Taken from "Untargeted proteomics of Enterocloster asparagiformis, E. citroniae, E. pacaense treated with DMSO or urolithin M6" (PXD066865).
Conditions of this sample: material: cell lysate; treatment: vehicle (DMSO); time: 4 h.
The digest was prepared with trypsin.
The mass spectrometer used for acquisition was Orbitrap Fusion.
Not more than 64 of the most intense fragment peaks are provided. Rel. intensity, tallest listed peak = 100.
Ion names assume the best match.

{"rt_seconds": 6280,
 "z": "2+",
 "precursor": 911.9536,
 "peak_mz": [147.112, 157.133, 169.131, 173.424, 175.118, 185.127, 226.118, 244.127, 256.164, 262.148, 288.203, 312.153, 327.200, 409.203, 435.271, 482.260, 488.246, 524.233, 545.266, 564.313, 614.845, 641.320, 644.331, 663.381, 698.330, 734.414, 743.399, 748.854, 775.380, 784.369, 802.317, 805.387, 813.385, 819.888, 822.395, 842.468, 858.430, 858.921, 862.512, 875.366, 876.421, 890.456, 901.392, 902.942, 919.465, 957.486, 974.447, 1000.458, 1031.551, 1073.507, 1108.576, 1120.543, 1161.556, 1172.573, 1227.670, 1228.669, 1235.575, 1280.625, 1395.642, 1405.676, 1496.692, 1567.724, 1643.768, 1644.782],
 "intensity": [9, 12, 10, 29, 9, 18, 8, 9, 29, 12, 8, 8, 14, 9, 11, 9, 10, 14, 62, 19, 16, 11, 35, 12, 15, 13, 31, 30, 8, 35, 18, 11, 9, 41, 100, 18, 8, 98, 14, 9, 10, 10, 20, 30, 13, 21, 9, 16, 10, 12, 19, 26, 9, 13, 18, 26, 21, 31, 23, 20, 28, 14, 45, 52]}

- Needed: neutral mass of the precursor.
  Neutral mass = 2 × (m/z − 1.00728) = 1821.893 Da.

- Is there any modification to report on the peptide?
  None to report.

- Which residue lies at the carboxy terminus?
  Arginine (R)

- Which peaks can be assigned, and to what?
  y1 +R 175.118, y2 +L 288.203, y3 +F 435.271, y4 +E 564.313, y5 +V 663.381, y6 +A 734.414, y7 +K 862.512, y9 +MD 1108.576, y11 +GD 1280.625, y12 +D 1395.642, y12^2 698.330, y13 +T 1496.692, y13^2 748.854, y14 +A 1567.724, y14^2 784.369, y15^2 +A 819.888, y16^2 +L 876.421, b2 +AL 185.127, b3 +A 256.164, b4 +A 327.200, a2 157.133, precursor-H2O^2 902.942, int(AAT-H2O) 226.118, int(AAT) 244.127

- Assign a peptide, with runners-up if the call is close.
  * ALAATDGDMDKAVEFLR (confidence 99%)

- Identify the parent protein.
  Elongation factor Ts (tsf, A0A3E2VHR4, Enterocloster citroniae), residues 26 to 42 (other genes whose proteins hold it: 2).

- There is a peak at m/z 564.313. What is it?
  m/z 564.313 represents y4, namely the last 4 residues (EFLR), charge 1+.

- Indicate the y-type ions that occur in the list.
  y1, y2, y3, y4, y5, y6, y7, y9, y11, y12, y13, y14, y15 and y16.

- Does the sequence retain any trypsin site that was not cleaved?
  Total missed: 1 (after K11).